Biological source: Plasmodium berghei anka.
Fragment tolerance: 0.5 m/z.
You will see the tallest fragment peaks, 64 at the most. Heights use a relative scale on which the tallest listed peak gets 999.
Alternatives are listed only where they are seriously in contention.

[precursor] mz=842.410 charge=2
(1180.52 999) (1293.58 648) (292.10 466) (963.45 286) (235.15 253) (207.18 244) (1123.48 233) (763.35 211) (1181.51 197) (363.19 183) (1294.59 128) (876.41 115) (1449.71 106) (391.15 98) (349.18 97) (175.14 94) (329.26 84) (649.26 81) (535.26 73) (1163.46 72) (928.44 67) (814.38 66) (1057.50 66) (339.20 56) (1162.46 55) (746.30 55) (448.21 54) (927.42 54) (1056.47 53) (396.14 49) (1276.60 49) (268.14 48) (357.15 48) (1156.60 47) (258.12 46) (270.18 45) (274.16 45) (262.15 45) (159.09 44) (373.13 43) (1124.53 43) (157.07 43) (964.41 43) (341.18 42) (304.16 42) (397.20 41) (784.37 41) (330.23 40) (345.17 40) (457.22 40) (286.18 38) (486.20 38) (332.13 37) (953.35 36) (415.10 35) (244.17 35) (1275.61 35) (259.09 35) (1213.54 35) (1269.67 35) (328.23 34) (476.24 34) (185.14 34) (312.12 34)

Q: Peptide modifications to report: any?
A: Yes. Modification list: carbamidomethylation on C7.

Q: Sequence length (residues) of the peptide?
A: Residue count: 16.

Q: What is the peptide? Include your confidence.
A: SFGVLGC[Carbamidomethyl]SINNSVSSR
Est. probability: 99%
Lower-ranked matches: none

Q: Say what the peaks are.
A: 157.07 y1-H2O; 175.14 y1; 207.18 a2; 235.15 b2; 244.17 y2-H2O; 262.15 y2; 274.16 b3-H2O; 292.10 b3; 332.13 y3-NH3; 349.18 y3; 363.19 a4; 373.13 b4-H2O; 391.15 b4; 448.21 y4; 476.24 a5; 486.20 b5-H2O; 535.26 y5; 649.26 y6; 746.30 y7-NH3; 763.35 y7; 876.41 y8; 963.45 y9; 964.41 y9 iso1; 1123.48 y10; 1124.53 y10 iso1; 1162.46 y11-H2O; 1163.46 y11-NH3; 1180.52 y11; 1181.51 y11 iso1; 1275.61 y12-H2O; 1276.60 y12-NH3; 1293.58 y12; 1294.59 y12 iso1; 1449.71 y14

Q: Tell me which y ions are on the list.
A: y1, y2, y3, y4, y5, y6, y7, y8, y9, y10, y11, y12 and y14.

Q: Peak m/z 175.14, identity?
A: mz=175.14; ion=y1; description=the last residue (R), charge 1+